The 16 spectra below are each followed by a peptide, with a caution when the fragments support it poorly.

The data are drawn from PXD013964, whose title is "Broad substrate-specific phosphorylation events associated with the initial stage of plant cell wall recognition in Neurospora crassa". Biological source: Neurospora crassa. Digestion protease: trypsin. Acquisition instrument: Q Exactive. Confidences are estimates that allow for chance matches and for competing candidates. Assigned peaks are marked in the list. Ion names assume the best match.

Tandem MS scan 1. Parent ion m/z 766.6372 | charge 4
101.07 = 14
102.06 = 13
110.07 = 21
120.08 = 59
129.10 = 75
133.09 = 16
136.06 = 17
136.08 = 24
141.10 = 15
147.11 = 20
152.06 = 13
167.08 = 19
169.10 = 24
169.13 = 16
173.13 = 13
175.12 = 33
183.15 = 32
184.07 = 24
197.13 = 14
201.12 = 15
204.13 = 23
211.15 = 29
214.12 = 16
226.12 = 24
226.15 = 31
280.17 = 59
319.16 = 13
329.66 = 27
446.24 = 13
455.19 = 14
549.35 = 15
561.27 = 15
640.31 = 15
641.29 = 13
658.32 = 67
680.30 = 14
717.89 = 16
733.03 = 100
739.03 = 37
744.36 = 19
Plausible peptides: unknown
Precursor neutral mass: 3062.520 Da

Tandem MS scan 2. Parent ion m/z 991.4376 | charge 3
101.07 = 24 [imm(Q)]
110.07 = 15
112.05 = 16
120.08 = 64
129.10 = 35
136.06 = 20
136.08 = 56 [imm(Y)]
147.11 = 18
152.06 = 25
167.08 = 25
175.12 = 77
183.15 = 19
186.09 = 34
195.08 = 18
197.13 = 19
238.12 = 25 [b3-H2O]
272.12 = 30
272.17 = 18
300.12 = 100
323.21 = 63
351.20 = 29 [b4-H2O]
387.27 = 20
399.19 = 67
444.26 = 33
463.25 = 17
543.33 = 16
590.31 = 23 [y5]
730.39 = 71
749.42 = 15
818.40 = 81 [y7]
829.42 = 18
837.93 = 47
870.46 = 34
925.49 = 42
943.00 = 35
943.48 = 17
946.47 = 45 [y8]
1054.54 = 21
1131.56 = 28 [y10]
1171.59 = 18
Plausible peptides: {"ASPLPDESPYGQVQGAY[Phospho]GQQPMGMNRI with an M+1 precursor": "20%", "AS[Phospho]PLPDESPYGQVQGAYGQQPMGMNRI with an M+1 precursor": "15%", "ASPLPDES[Phospho]PYGQVQGAYGQQPMGMNRI with an M+1 precursor": "10%", "ASPLPDESPY[Phospho]GQVQGAYGQQPMGMNRI with an M+1 precursor": "5%"}
Same sequence; the site is what is uncertain.
Precursor neutral mass: 2971.291 Da (M+1 peak)

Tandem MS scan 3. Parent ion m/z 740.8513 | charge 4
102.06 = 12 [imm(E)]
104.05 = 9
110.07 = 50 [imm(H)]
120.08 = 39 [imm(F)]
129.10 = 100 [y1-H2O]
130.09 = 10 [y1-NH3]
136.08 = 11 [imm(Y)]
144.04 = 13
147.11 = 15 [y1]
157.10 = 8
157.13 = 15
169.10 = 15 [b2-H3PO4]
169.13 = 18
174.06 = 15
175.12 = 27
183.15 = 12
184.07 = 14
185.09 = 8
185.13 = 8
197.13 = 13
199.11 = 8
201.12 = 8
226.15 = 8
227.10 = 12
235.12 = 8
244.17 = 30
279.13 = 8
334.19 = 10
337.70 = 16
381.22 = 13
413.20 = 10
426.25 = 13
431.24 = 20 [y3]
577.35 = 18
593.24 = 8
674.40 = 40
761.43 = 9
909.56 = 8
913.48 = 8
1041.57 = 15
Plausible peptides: {"S[Phospho]VFWAVEGQTGLYIFFKTVC[Carbamidomethyl]DHFK with an M+1 precursor": "35%"}
Precursor neutral mass: 2959.376 Da (M+1 peak)

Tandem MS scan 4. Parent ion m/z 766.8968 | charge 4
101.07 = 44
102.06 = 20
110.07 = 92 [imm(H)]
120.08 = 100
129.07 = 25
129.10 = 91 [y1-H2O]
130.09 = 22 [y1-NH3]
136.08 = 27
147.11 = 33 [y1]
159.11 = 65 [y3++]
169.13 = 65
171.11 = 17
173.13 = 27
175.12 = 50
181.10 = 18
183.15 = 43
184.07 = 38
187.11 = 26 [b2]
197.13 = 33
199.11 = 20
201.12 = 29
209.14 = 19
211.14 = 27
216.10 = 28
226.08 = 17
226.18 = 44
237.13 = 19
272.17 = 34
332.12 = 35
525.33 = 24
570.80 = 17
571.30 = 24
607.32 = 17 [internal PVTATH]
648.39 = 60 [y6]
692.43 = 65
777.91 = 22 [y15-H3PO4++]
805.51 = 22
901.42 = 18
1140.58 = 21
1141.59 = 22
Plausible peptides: {"SVPVTATHPIPLPTPPNSMS[Phospho]PTLPPHGLK with an M+1 precursor": "20%", "SVPVTATHPIPLPTPPNS[Phospho]MSPTLPPHGLK with an M+1 precursor": "5%"}
Same sequence; the site is what is uncertain.
Precursor neutral mass: 3063.558 Da (M+1 peak)

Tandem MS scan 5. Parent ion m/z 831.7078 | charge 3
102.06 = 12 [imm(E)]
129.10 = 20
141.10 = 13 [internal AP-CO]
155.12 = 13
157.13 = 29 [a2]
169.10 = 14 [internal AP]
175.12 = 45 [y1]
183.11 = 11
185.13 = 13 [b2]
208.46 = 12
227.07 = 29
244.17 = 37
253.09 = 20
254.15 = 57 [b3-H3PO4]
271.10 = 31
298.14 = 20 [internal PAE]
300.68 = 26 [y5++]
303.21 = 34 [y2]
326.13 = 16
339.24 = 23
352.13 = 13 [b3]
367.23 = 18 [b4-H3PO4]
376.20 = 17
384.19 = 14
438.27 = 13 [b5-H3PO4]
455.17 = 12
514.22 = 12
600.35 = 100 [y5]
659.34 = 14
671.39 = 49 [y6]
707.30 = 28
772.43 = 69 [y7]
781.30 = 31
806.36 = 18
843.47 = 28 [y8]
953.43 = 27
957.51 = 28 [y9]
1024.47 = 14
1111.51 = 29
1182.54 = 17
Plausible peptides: {"ALS[Phospho]LASTKGGSS[Phospho]DAENATAPAEKR with an M+1 precursor": "30%", "ALS[Phospho]LASTKGGS[Phospho]SDAENATAPAEKR with an M+1 precursor": "20%", "ALS[Phospho]LAST[Phospho]KGGSSDAENATAPAEKR with an M+1 precursor": "20%", "ALS[Phospho]LAS[Phospho]TKGGSSDAENATAPAEKR with an M+1 precursor": "20%"}
Same sequence; the site is what is uncertain.
Precursor neutral mass: 2492.102 Da (M+1 peak)

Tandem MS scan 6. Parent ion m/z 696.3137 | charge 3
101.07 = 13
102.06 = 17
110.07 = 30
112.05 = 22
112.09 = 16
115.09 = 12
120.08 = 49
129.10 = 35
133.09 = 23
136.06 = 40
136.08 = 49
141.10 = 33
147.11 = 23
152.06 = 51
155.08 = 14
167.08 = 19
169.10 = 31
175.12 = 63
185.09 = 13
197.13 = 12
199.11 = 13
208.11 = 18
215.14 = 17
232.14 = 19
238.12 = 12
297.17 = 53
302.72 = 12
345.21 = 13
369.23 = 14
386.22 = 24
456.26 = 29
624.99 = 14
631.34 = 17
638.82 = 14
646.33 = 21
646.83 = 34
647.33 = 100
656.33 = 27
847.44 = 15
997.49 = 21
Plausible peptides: no confident match
Precursor neutral mass: 2085.919 Da

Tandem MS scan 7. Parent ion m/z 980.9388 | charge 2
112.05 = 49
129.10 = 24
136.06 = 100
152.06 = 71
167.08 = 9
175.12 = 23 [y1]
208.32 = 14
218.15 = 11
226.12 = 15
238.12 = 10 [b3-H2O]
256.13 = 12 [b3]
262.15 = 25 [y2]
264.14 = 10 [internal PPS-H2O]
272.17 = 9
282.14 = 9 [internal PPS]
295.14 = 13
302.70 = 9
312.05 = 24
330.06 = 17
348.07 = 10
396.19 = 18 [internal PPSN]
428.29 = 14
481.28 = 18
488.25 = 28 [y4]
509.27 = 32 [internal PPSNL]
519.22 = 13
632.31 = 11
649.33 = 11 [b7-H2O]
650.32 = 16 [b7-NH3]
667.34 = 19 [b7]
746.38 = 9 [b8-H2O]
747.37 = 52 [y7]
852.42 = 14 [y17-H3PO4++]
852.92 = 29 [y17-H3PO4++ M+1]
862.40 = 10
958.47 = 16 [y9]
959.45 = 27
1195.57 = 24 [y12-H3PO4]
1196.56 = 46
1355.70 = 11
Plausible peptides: {"TGPPSNLPAS[Phospho]PNGTTPESR with an M+1 precursor": "90%"}
Cleavages seen: 7 of 18
Precursor neutral mass: 1959.863 Da (M+1 peak)

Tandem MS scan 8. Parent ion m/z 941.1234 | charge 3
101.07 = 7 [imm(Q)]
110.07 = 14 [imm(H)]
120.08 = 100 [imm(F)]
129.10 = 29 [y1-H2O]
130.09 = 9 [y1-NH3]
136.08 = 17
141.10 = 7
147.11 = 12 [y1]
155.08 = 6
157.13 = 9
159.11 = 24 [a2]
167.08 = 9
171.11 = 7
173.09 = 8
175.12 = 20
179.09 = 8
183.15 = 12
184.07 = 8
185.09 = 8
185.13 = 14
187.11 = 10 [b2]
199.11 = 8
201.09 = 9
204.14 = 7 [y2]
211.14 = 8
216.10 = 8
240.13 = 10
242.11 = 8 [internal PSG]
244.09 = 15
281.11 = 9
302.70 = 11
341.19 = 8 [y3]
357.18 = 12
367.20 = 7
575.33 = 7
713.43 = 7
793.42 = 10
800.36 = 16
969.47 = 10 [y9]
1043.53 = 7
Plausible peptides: {"SVGGPETRFPISPSGITS[Phospho]PTSSQQHGK with an M+2 precursor": "25%", "SVGGPETRFPIS[Phospho]PSGITSPTSSQQHGK with an M+2 precursor": "20%", "SVGGPETRFPISPS[Phospho]GITSPTSSQQHGK with an M+2 precursor": "5%", "SVGGPETRFPISPSGIT[Phospho]SPTSSQQHGK with an M+2 precursor": "5%"}
Same sequence; the site is what is uncertain.
Precursor neutral mass: 2820.348 Da (M+2 peak)

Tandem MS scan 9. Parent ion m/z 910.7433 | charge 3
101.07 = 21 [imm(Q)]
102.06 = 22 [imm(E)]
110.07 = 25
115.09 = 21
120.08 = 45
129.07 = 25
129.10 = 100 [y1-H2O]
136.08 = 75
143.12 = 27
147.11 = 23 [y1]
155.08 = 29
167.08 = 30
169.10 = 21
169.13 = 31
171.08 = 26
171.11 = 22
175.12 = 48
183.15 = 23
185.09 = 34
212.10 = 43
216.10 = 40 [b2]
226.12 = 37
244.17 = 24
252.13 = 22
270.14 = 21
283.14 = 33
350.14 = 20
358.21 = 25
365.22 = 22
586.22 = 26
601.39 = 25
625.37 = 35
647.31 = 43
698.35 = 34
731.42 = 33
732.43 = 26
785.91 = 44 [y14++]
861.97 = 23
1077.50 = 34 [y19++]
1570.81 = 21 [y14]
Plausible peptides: {"TNGDSTES[Phospho]SSLPSLEDEGEIGQLRK with an M+1 precursor": "20%", "TNGDSTESSS[Phospho]LPSLEDEGEIGQLRK with an M+1 precursor": "15%", "TNGDSTESS[Phospho]SLPSLEDEGEIGQLRK with an M+1 precursor": "15%"}
Same sequence; the site is what is uncertain.
Precursor neutral mass: 2729.208 Da (M+1 peak)

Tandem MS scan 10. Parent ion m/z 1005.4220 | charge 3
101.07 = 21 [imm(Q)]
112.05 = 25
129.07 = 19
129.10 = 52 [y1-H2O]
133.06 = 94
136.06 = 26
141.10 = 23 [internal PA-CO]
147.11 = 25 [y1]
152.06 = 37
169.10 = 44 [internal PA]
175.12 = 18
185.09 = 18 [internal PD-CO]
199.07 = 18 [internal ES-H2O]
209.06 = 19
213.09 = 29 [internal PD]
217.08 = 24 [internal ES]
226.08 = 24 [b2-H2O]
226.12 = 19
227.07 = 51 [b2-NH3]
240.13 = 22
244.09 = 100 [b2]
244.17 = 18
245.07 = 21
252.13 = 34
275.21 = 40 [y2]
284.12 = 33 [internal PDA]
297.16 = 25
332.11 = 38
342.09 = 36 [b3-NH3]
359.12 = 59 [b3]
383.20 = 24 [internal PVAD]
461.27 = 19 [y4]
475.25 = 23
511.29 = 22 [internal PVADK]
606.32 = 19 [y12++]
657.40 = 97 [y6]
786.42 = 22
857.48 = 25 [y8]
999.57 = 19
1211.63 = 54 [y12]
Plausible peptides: {"DQDES[Phospho]PATESTEDVSMPDAAAEPVADKK with an M+1 precursor": "55%", "DQDESPATESTEDVS[Phospho]MPDAAAEPVADKK with an M+1 precursor": "15%", "DQDESPATES[Phospho]TEDVSMPDAAAEPVADKK with an M+1 precursor": "5%", "DQDESPAT[Phospho]ESTEDVSMPDAAAEPVADKK with an M+1 precursor": "5%"}
Same sequence; the site is what is uncertain.
Precursor neutral mass: 3013.244 Da (M+1 peak)

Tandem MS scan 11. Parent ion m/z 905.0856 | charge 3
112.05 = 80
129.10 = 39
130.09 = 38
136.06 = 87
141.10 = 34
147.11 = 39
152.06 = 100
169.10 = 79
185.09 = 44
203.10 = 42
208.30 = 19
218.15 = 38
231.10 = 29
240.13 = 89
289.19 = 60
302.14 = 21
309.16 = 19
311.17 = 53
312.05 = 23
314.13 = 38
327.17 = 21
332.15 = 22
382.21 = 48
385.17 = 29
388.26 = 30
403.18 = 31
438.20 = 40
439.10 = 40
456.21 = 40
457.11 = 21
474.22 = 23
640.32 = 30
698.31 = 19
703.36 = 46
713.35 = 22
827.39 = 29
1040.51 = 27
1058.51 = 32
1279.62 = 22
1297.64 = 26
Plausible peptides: unassigned
Precursor neutral mass: 2712.235 Da

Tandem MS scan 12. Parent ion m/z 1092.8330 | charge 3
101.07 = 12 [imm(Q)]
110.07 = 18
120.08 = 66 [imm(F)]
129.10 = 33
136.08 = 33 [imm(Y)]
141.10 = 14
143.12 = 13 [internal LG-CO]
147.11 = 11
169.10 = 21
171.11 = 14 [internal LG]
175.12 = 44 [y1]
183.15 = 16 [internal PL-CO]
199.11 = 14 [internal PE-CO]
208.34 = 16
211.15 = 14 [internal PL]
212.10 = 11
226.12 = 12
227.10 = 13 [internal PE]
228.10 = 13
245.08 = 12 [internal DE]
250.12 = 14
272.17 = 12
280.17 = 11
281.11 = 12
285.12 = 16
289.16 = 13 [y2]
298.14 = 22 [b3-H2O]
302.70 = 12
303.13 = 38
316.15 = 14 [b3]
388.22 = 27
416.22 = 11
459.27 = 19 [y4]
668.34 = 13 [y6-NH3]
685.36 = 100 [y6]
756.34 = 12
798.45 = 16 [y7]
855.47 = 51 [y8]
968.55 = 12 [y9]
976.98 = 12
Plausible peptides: {"LSDLQNDTES[Phospho]PLYSVSSFDELGLPEAVNR with an M+1 precursor": "25%", "LSDLQN[Deamidated]DTESPLY[Phospho]SVSSFDELGLPEAVNR": "15%", "LSDLQNDTESPLYSVSS[Phospho]FDELGLPEAVNR with an M+1 precursor": "15%", "LSDLQNDTESPLYSVS[Phospho]SFDELGLPEAVNR with an M+1 precursor": "15%"}
Precursor neutral mass: 3275.477 Da (M+1 peak)

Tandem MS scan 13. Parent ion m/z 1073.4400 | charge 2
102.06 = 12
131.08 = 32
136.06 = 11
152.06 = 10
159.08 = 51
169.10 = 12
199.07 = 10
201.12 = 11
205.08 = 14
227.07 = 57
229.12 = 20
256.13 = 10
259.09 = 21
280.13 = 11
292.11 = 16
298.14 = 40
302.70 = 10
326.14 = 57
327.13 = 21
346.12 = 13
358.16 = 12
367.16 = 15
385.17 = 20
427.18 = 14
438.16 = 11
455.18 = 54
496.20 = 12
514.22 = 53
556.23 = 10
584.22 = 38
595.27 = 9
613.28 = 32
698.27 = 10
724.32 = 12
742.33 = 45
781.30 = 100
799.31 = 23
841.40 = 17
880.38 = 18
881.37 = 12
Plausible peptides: unidentified
Precursor neutral mass: 2144.865 Da

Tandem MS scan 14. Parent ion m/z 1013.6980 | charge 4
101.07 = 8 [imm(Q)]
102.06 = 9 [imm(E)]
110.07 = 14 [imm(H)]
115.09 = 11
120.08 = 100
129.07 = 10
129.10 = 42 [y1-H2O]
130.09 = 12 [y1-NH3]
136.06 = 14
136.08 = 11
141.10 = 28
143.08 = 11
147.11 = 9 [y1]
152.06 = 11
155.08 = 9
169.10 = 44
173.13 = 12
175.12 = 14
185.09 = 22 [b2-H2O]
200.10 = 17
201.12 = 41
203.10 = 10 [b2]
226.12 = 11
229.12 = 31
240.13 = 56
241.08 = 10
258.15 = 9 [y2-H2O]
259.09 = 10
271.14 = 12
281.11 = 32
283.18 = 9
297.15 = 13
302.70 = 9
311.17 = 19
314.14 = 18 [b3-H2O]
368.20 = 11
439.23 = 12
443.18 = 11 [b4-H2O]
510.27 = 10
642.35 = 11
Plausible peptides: {"TTEEQPSEEKPLEEKPAEEETVHEDTSS[Phospho]EKAAEEK with an M+1 precursor": "15%", "TT[Phospho]EEQPSEEKPLEEKPAEEETVHEDTSSEKAAEEK with an M+1 precursor": "10%", "TTEEQPS[Phospho]EEKPLEEKPAEEETVHEDTSSEKAAEEK with an M+1 precursor": "10%", "TTEEQPSEEKPLEEKPAEEETVHEDTS[Phospho]SEKAAEEK with an M+1 precursor": "10%"}
Same sequence; the site is what is uncertain.
Precursor neutral mass: 4050.763 Da (M+1 peak)

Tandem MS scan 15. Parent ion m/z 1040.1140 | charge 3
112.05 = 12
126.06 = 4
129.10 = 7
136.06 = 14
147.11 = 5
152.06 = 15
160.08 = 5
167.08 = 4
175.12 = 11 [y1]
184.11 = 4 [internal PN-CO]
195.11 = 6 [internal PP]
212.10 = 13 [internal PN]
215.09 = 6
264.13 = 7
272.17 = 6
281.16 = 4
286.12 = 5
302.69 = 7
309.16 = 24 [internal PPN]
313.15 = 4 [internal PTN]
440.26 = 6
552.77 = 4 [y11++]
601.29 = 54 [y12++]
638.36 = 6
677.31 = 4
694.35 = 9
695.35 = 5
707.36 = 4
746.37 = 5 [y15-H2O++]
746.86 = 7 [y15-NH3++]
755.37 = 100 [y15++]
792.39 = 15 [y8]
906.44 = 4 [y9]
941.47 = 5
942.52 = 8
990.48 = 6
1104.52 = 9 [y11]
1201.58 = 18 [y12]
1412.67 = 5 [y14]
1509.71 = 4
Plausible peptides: {"ALATS[Phospho]TMSS[Phospho]PENSAVPPNPPTNPSSASTSR with an M+2 precursor": "15%", "ALAT[Phospho]STMSS[Phospho]PENSAVPPNPPTNPSSASTSR with an M+2 precursor": "10%", "ALATST[Phospho]MSS[Phospho]PENSAVPPNPPTNPSSASTSR with an M+2 precursor": "5%", "ALATSTMS[Phospho]S[Phospho]PENSAVPPNPPTNPSSASTSR with an M+2 precursor": "5%"}
Same sequence; the site is what is uncertain.
Precursor neutral mass: 3117.320 Da (M+2 peak)

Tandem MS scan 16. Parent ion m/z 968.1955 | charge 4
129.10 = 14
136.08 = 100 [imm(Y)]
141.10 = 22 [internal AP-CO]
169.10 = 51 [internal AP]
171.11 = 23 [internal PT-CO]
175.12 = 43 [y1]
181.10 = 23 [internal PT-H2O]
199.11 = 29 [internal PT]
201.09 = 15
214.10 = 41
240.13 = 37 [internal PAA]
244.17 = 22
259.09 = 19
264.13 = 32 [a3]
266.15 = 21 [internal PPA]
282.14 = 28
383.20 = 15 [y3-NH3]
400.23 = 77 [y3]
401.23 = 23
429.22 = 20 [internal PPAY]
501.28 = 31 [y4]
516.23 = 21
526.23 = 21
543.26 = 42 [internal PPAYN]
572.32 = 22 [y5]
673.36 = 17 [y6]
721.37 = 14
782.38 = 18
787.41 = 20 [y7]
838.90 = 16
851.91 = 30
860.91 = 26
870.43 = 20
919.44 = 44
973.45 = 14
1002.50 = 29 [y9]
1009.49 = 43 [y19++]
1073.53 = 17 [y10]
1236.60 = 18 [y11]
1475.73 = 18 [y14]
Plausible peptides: {"YGAPTS[Phospho]PTYAPTPTTYTPPAYNPAAYANTNTATPQR with an M+2 precursor": "35%", "YGAPTSPTYAPT[Phospho]PTTYTPPAYNPAAYANTNTATPQR with an M+2 precursor": "15%", "YGAPT[Phospho]SPTYAPTPTTYTPPAYNPAAYANTNTATPQR with an M+2 precursor": "5%", "YGAPTSPT[Phospho]YAPTPTTYTPPAYNPAAYANTNTATPQR with an M+2 precursor": "5%"}
Same sequence; the site is what is uncertain.
Precursor neutral mass: 3868.753 Da (M+2 peak)